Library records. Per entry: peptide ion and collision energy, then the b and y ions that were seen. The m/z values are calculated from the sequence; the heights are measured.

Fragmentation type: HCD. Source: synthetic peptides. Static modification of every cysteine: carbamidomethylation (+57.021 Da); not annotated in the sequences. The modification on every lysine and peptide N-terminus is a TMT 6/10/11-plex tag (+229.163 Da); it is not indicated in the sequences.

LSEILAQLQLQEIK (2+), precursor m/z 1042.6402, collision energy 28
343.254 27 b1
376.276 100 y1
430.286 12 b2
489.360 43 y2
559.329 45 b3
618.402 42 y3
672.413 57 b4
746.461 38 y4
785.497 92 b5
856.534 53 b6
859.545 49 y5
984.593 54 b7
987.604 45 y6
1097.677 45 b8
1100.688 51 y7
1225.735 35 b9
1228.746 49 y8
1299.783 52 y9
1338.819 27 b10
1412.867 29 y10
1595.921 20 b12
1709.005 20 b13

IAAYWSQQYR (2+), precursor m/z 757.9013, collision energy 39
175.119 72 y1
338.182 18 y2
343.254 100 b1
414.291 75 b2
466.241 9 y3
485.328 84 b3
594.299 7 y4
648.392 78 b4
681.331 16 y5
834.471 21 b5
867.411 15 y6
921.503 12 b6
1030.474 12 y7
1049.562 4 b7
1101.511 12 y8
1172.548 31 y9
1177.620 3 b8

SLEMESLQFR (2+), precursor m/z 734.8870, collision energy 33
175.119 100 y1
317.202 78 b1
322.187 19 y2
430.286 37 b2
450.246 10 y3
559.329 74 b3
563.330 6 y4
650.362 56 y5
690.369 30 b4
779.405 13 y6
819.412 50 b5
906.444 43 b6
910.445 25 y7
1019.528 21 b7
1039.488 18 y8
1147.587 21 b8
1152.572 14 y9
1294.655 9 b9

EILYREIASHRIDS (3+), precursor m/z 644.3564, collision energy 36
106.050 9 y1
314.164 5 y5(2+)
357.680 9 y6(2+)
359.213 45 b1
393.199 9 y7(2+)
452.776 82 b5(2+)
472.297 50 b2
490.262 18 y4
517.298 41 b6(2+)
573.840 14 b7(2+)
585.381 100 b3
627.321 36 y5
652.874 50 b9(2+)
673.844 9 y11(2+)
714.353 32 y6
721.404 68 b10(2+)
748.444 41 b4
785.390 64 y7
786.928 36 y13(2+)
799.454 9 b11(2+)
898.474 32 y8
1027.517 32 y9

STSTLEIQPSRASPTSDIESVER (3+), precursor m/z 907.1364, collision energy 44
175.119 100 y1
202.119 8 y3(2+)
304.162 10 y2
317.202 32 b1
403.230 7 y3
418.250 18 b2
490.262 37 y4
505.282 35 b3
606.330 73 b4
610.294 2 y11(2+)
619.305 10 y5
719.414 48 b5
732.389 48 y6
847.416 7 y7
848.456 83 b6
934.448 3 y8
961.540 13 b7
994.510 10 b17(2+)
1035.495 4 y9
1089.599 8 b8
1115.574 4 b19(2+)
1132.548 10 y10
1219.580 6 y11
1290.617 5 y12